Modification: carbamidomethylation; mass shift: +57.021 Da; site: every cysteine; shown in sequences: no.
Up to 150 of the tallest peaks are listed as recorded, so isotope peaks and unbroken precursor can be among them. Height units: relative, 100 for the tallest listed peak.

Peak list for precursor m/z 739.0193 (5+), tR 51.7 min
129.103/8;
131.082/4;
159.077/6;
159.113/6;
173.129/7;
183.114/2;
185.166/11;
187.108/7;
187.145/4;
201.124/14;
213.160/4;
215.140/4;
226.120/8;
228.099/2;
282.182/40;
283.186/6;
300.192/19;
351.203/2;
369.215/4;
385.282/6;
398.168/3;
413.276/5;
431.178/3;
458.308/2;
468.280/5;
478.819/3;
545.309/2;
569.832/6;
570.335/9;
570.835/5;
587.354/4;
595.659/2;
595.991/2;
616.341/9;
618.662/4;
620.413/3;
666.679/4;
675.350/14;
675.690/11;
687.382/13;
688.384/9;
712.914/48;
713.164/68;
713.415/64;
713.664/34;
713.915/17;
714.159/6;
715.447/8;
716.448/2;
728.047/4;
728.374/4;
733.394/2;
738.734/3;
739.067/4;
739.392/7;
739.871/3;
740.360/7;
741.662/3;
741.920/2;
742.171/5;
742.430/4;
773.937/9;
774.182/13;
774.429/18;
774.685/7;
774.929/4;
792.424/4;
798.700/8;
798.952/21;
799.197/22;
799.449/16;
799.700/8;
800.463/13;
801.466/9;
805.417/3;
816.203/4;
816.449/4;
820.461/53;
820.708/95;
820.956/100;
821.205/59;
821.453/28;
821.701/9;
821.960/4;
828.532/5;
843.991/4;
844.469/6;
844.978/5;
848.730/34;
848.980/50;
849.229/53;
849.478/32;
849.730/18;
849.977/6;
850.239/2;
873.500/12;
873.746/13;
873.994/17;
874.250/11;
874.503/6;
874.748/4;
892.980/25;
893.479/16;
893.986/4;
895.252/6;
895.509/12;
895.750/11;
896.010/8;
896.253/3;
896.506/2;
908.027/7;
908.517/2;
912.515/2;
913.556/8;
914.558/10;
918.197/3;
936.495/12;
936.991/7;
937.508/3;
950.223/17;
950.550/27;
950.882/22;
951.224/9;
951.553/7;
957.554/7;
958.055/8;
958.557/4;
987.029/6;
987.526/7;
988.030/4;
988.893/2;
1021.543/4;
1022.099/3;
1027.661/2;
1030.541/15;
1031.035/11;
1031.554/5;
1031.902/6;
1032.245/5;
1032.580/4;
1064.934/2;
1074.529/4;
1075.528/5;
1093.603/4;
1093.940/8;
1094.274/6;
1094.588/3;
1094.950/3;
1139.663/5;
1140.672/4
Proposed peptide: LSVISVEDPPQRTAGVKVETTEDLVAKLKEIGRI (probable, 90%)
Mods: none | Cleavages seen: 13 of 33 | Measured neutral mass: 3690.060 Da | Order taken from the database: L1-S2, S5-D8, P9-K17, E19-D23, L24-V25, I31-I34
Peak assignments: 173.129 (a2), 183.114 (b2-H2O), 201.124 (b2), 282.182 (b3-H2O), 283.186 (b3-H2O+i), 300.192 (b3), 385.282 (a4), 413.276 (b4), 458.308 (y4), 478.819 (y8^2), 570.335 (y5-NH3), 587.354 (y5), 620.413 (y11^2), 715.447 (y6), 716.448 (y6+i), 816.449 (b16-H2O^2), 828.532 (y7), 908.027 (y16^2), 950.223 (y26^3), 950.550 (y26^3+i), 950.882 (y26^3+2i), 951.224 (y26^3+3i), 957.554 (y17^2), 958.055 (y17^2+i), 958.557 (y17^2+2i), 1027.661 (y9), 1093.603 (y30^3), 1093.940 (y30^3+i), 1094.274 (y30^3+2i)

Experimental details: The sample was prepared from Homo sapiens. The method of fragmentation was HCD.